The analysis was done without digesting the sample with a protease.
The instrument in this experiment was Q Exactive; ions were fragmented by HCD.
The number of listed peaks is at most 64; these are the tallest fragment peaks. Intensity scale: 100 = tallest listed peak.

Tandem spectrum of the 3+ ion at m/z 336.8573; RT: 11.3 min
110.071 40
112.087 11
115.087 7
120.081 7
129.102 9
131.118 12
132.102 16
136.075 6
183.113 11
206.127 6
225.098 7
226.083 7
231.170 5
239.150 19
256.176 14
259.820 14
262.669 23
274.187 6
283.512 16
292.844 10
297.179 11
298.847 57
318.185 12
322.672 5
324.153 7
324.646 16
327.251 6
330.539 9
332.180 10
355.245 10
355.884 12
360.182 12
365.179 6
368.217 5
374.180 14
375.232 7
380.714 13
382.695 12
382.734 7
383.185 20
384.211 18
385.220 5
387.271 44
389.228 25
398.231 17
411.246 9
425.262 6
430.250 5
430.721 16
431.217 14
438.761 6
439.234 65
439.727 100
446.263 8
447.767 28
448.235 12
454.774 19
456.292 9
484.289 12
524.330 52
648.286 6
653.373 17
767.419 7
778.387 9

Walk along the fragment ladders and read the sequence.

From precursor m/z 336.8573 and charge 3+, the neutral mass comes to 1007.550 Da.

y ions read from the C-terminal end; the starting point is water plus a proton (19.018):
y1 132.102: +113.084 = L/I
y2 231.170: +99.068 = V
y3 387.271: +156.101 = R
y4 524.330: +137.059 = H
y5 653.373: +129.043 = E
y6 767.419: +114.046 = N
Subtracting the last y ion from MH+: 241.14 = a gap that may be L/I + Q (this step gives no order)

These steps get as far as [241.14]NEHRVL, leaving the gaps open. Any L could be I.

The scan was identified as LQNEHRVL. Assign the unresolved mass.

- LQ: calculated 241.143, observed 241.14
Peptide mass: 1007.551 Da (calculated).

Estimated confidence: 99%
Fragment assignments: {"132.102": "y1", "231.170": "y2", "387.271": "y3", "524.330": "y4", "262.669": "y4^2", "653.373": "y5", "767.419": "y6", "384.211": "y6^2", "448.235": "y7^2", "778.387": "b6", "439.234": "b7^2", "318.185": "y5-H2O^2", "439.727": "y7-NH3^2", "430.721": "b7-NH3^2", "256.176": "int. RV", "110.071": "H immonium", "112.087": "R-NH3 immonium"}